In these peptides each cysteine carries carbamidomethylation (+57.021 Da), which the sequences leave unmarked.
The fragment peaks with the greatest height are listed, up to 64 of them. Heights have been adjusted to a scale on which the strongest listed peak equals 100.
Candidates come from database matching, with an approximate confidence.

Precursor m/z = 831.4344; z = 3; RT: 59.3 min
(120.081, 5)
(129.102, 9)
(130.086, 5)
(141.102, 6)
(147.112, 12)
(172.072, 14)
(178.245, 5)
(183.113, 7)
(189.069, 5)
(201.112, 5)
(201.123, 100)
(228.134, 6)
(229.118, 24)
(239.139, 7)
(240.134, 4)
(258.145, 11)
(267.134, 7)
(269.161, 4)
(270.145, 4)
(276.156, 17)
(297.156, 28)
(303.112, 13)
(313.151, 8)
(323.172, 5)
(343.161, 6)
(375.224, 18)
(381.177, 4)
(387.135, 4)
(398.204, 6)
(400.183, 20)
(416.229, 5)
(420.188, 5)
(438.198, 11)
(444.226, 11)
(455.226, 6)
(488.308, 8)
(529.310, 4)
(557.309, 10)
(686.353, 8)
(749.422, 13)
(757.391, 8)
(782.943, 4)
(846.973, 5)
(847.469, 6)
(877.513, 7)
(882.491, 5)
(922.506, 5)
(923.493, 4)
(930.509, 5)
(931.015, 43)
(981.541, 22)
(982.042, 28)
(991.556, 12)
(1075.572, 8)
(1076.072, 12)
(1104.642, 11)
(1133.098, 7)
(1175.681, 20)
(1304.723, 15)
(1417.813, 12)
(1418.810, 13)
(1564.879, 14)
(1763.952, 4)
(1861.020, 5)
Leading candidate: DLNGMTPAQFLEALNKNFIVEK
How sure: very strong, 99%
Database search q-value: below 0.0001; Order not fixed by the main ion series: D1-L2, N17-F18
Identified fragments:
120.08 immonium F
129.10 y1-H2O
130.09 y1-NH3
147.11 y1
172.07 internal NG
189.07 internal GM
201.12 a2
228.13 internal LN
229.12 b2
258.15 y2-H2O
270.15 internal TPA
276.16 y2
297.16 internal PAQ
303.11 internal NGM
343.16 b3
375.22 y3
398.20 internal TPAQ
400.18 b4
444.23 internal PAQF
488.31 y4
557.31 internal PAQFL
686.35 internal PAQFLE
749.42 y6
782.94 y13^2
846.97 y14^2
847.47 y14^2 M+1
877.51 y7
882.49 y15^2
922.51 y16-NH3^2
931.02 y16^2
981.54 y17^2
982.04 y17^2 M+1
991.56 y8
1075.57 y19^2
1076.07 y19^2 M+1
1104.64 y9
1175.68 y10
1304.72 y11
1417.81 y12
1418.81 y12 M+1
1564.88 y13
1763.95 y15
1861.02 y16

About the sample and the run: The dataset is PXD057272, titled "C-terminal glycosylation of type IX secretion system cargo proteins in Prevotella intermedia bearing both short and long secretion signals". Sample: Prevotella intermedia ATCC 25611 = DSM 20706. enzyme=trypsin. Spectra from Orbitrap Fusion Lumos.